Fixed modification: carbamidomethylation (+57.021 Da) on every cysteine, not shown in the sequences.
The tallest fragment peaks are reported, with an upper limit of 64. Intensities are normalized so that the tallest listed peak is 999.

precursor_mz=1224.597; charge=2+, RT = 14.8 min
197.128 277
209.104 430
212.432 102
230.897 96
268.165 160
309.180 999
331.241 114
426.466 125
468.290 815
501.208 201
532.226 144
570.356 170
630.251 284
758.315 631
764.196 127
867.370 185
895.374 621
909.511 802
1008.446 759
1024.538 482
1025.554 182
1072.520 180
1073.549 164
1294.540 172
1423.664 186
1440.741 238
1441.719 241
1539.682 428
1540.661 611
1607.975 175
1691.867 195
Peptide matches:
  AYEHEQHISESIN(deam)NIVDHAIK (90%)
Theoretical neutral mass: 2447.1717 Da | Intensity explained: 61% | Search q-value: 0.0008 | Organism: Helicobacter pylori | Precursor neutral mass: 2447.179 Da | Residues the ladder does not order: A1-H4, S9-I12, N14-D17, A19-K21
Fragment annotation: y3 (331.24); y4 (468.29); y8 (909.51); y9 (1024.54); y13 (1440.74); b4 (501.21); b5 (630.25); b6 (758.32); b7 (895.37); b8 (1008.45); b13 (1539.68); b11-NH3 (1294.54); a7 (867.37); int(HA) (209.10); int(HEQH) (532.23)

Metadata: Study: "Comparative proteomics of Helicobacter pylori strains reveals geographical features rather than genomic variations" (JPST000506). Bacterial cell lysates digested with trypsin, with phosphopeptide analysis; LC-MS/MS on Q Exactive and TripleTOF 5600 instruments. Recorded for this sample: organism: Helicobacter pylori. Digest: trypsin.